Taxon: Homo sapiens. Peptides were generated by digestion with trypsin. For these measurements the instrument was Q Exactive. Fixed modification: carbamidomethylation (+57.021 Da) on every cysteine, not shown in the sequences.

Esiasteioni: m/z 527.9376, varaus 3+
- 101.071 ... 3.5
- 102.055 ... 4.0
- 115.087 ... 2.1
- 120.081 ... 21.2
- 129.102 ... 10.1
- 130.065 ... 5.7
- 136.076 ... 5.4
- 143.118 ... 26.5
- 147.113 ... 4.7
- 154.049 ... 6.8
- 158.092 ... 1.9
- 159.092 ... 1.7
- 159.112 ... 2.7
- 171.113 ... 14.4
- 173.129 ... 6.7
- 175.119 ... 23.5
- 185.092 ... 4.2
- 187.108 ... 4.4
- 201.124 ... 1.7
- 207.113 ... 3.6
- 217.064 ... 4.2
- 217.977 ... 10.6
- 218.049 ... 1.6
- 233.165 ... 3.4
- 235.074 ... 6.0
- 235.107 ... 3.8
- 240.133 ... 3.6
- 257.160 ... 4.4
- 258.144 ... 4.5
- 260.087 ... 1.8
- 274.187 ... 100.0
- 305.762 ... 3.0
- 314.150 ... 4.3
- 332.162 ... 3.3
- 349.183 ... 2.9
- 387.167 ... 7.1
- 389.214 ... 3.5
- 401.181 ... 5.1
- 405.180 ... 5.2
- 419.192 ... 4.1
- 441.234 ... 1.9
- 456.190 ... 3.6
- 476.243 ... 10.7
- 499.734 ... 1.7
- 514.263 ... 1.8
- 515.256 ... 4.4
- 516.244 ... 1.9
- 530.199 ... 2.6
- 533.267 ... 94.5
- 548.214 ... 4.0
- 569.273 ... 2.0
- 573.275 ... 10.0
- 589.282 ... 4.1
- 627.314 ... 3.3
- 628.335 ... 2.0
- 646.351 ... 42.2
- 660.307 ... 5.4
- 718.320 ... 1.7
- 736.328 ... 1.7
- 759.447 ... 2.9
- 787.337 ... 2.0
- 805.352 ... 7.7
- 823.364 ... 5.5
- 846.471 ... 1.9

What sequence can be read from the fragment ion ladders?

Neutral precursor mass: 1580.791 Da, from m/z 527.9376 at charge 3+.

We read the y series from the C-terminus, starting from water plus a proton (19.018):
y1 175.119: +156.101 = R
y2 274.187: +99.068 = V
y3 389.214: +115.027 = D
y4 476.243: +87.029 = S
y5 533.267: +57.024 = G
y6 646.351: +113.084 = L/I
y8 846.471: +200.120 = a gap that could be L/I + S, or T + V
Mass difference, last y ion to MH+: 735.33 = a gap, not read here

Start at 1.007 (a proton) and follow the b series from the N-terminus:
b2 171.113: +170.106 = a gap that could be A + V, or G + L/I
b3 258.144: +87.031 = S
b4 405.180: +147.036 = M(+15.99)
b? 736.328: +331.148 = a gap, not read here
b? 823.364: +87.036 = S

Across the two ladders, b 823.364 to the complement of y 646.351: 113.09 = L/I

Together the steps give [170.106 Da]SM[Oxidation][331.148 Da]SLLGSDVR, with each open stretch written as its mass. L stands for leucine or isoleucine, which have the same mass.

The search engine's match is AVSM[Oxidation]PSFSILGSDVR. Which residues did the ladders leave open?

The gap of 170.106 is AV, calculated 170.106.
The gap of 331.148 is PSF, calculated 331.153.
Calculated mass 1580.787 Da; observed 1580.791 Da.

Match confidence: almost certain
Fragment assignments: 274.187 is y2, 533.267 is y5, 646.351 is y6, 143.118 is a2, 175.119 is y1, 120.081 is F immonium, 171.113 is b2, 476.243 is y4, 805.352 is b8-H2O, 387.167 is b4-H2O, 173.129 is SI-CO internal, 235.074 is SM[Oxidation] internal, 823.364 is b8, 405.180 is b4, 258.144 is b3, 515.256 is y5-H2O, 187.108 is VS internal, 257.160 is y2-NH3, 314.150 is PSF-H2O internal, 217.064 is SM[Oxidation]-H2O internal, 185.092 is PS internal, 419.192 is PSFS internal, 235.107 is SF internal, 240.133 is b3-H2O, 207.113 is SF-CO internal, 389.214 is y3, 332.162 is PSF internal, 159.112 is VS-CO internal, 628.335 is y6-H2O, 846.471 is y8, 516.244 is y5-NH3, 158.092 is y1-NH3, 260.087 is GSD internal, 718.320 is b7-H2O, 201.124 is SI internal, 736.328 is b7